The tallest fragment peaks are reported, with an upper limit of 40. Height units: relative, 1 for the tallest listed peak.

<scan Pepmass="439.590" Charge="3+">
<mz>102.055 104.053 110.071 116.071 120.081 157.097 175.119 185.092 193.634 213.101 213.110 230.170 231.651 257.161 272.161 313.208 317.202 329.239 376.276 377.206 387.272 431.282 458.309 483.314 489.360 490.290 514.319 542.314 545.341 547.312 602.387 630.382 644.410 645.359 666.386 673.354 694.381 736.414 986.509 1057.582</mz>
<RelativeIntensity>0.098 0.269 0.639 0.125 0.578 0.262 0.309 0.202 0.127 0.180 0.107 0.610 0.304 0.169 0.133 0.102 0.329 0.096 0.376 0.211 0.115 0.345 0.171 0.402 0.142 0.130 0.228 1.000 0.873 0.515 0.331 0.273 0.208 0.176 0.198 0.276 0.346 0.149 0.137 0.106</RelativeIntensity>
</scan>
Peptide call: [+229.1629]-SPQMVSAIVR (prob. 0.99)
Modifications: a TMT 6/10/11-plex tag on the N-terminus
Cleavages seen: 7 of 9
Protein match: Catenin beta-1 (CTNNB1, P35222)
Residues: 191-200
Observed mass: 1315.748 Da
Annotation: 542.314 is b3, 545.341 is y5, 230.170 is whole tag, 317.202 is b1, 175.119 is y1, 673.354 is b4, 104.053 is Imm-M, 514.319 is a3, 644.410 is y6, 645.359 is a4, 458.309 is y4, 257.161 is y2-NH3, 272.161 is internal SAI, 387.272 is y3

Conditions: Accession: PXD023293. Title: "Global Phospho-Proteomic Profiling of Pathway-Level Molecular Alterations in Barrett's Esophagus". Source organism: Homo sapiens. Biopsies lysed in 8 M urea, homogenized, reduced/alkylated, trypsin digested, TMT-11plex labelled and pooled; offline reverse-phase fractionation (discovery cohort); TiO2 phosphopeptide enrichment; Easy nLC 1200 nanoflow LC on Q Exactive HF-X, HCD; MaxQuant search. Proteins were subjected to digestion with trypsin. Instrument: Q Exactive HF-X. The software merged each recognised isotope cluster into one peak at charge 1.